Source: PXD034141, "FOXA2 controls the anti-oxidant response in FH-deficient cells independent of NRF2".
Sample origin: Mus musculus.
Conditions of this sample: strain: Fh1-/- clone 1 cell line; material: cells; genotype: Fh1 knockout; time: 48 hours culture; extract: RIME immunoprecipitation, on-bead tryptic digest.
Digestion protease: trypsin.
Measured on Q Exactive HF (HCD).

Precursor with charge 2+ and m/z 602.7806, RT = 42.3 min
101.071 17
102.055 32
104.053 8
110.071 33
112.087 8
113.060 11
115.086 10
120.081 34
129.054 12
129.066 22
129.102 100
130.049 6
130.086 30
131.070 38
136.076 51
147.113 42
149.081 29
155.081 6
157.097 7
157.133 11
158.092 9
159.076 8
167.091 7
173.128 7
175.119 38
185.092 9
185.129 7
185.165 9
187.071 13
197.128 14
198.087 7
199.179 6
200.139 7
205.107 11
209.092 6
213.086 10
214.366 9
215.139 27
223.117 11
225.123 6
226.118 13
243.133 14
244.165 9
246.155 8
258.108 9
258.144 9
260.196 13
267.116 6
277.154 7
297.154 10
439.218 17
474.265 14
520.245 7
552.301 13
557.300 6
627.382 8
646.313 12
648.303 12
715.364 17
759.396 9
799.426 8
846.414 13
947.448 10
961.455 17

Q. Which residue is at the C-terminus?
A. That is lysine (K).

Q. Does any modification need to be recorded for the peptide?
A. No reportable modification.

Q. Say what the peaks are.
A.
| m/z | ion |
|---|---|
| 147.11 | y1 |
| 439.22 | y3 |
| 552.30 | y4 |
| 715.36 | y5 |
| 947.45 | y7 |
| 129.07 | b2 |
| 258.11 | b3 |
| 129.10 | y1-H2O |
| 130.09 | y1-NH3 |
| 258.14 | y2-H2O |
| 101.07 | a2 |
| 102.06 | E immonium |
| 104.05 | M immonium |
| 136.08 | Y immonium |

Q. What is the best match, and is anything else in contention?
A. AGETMYLYEK
Estimated confidence: 99%

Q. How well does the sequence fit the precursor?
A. The calculated m/z equals 602.7814; accordingly, the error equals -1.3 ppm.